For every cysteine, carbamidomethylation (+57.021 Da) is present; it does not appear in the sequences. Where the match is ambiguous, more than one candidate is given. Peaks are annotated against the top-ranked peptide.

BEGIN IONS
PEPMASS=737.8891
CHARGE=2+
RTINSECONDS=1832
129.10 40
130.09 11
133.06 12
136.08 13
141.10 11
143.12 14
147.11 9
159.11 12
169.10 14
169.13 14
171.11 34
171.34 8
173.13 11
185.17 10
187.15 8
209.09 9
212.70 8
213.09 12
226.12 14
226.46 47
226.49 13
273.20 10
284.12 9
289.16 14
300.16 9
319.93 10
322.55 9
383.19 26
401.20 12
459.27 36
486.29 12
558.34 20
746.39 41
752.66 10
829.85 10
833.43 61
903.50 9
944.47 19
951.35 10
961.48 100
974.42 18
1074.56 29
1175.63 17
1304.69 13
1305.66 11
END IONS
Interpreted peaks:
y2	289.16
y4	459.27
y5	558.34
y7	746.39
y8	833.43
y9	961.48
y10	1074.56
y11	1175.63
y12	1304.69
b2	171.11
b3	300.16
b4	401.20
y9-NH3	944.47
b4-H2O	383.19
a2	143.12
Suggested sequence: VAETIQSGMVGINR
Chance of being right: 99%
PTMs: none
Elemental formula: C61H107N19O21S
Intensity explained: 53%
Cleavages seen: 9 of 13
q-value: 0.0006
Neutral mass: 1473.764 Da
Residues whose order the peaks leave open: V1-A2, G8-M9, G11-I12, N13-R14

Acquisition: The study examines the function of DivIVA-domain proteins of Mycobacterium smegmatis, here the interaction partners of Msm5083 in lipid biogenesis. Anti-FLAG immunoprecipitates from a strain expressing 3XFLAG-tagged Msm5083 and from a control strain carrying the empty 3XFLAG vector, both grown 12 h, were compared in four biological replicates each. Sample conditions: organism: Mycobacterium smegmatis; material: cell lysate immunoprecipitate; treatment: anti-FLAG pull-down; time: 12 h growth. The proteins underwent trypsin digestion. How were the spectra acquired? On orbitrap, using HCD.